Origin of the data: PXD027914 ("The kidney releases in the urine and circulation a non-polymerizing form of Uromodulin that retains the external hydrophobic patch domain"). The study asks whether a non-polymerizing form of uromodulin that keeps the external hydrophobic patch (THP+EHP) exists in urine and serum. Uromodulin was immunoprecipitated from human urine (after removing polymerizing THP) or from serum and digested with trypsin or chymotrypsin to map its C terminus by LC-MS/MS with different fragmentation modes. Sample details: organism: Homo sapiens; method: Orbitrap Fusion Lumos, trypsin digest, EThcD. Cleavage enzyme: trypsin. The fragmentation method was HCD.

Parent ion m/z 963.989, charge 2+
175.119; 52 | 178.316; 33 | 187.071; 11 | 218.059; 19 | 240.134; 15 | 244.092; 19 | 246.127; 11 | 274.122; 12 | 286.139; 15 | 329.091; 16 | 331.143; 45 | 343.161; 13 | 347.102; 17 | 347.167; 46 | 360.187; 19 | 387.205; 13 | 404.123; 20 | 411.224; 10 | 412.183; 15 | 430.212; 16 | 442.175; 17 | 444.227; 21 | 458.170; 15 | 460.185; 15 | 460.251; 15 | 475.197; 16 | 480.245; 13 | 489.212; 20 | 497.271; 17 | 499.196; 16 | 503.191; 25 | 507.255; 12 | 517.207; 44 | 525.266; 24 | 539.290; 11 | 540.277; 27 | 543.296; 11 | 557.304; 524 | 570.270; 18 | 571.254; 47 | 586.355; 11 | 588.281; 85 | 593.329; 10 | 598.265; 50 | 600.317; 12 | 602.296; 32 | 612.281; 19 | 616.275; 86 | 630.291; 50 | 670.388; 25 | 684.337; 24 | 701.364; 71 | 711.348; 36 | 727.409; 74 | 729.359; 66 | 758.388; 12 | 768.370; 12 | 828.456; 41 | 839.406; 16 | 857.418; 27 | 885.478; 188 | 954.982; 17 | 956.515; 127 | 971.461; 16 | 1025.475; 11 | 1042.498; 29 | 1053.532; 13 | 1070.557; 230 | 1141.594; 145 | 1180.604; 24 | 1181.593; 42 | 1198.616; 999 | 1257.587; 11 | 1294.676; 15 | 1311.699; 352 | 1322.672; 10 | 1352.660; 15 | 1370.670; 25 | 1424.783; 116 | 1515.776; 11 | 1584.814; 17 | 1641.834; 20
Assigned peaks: y1 175.119; int(GE) 187.071; int(GC[+57.0215]) 218.059; int(GEG) 244.092; int(C[+57.0215]L-CO) 246.127; int(C[+57.0215]L) 274.122; b3 286.139; int(EGC[+57.0215]-H2O) 329.091; int(GC[+57.0215]L) 331.143; b4 343.161; int(EGC[+57.0215]) 347.102; y3 347.167; int(C[+57.0215]LI) 387.205; int(GEGC[+57.0215]) 404.123; int(GC[+57.0215]LI) 444.227; int(EGC[+57.0215]L) 460.185; y4 460.251; a5 475.197; b5 503.191; y5-H2O 539.290; y5-NH3 540.277; y5 557.304; a6 588.281; b6-H2O 598.265; b6 616.275; y6 670.388; a7 701.364; b7-H2O 711.348; y7 727.409; b7 729.359; b8-H2O 768.370; y8 828.456; b9-H2O 839.406; b9 857.418; y9 885.478; precursor-H2O²⁺ 954.982; y10 956.515; b10 971.461; b11-NH3 1025.475; b11 1042.498; y11-NH3 1053.532; y11 1070.557; y12 1141.594; y13-H2O 1180.604; y13-NH3 1181.593; y13 1198.616; b14 1257.587; y14-NH3 1294.676; y14 1311.699; b15-H2O 1352.660; b15 1370.670; y15 1424.783; y16 1584.814; y17 1641.834
Peptide candidates:
1. VGEGC[+57.0215]LIGANAGTGIPLGDR (confidence 99%)
PTMs: carbamidomethylation on C5
Monoisotopic mass: 1925.9629 Da
Precursor neutral mass: 1925.963 Da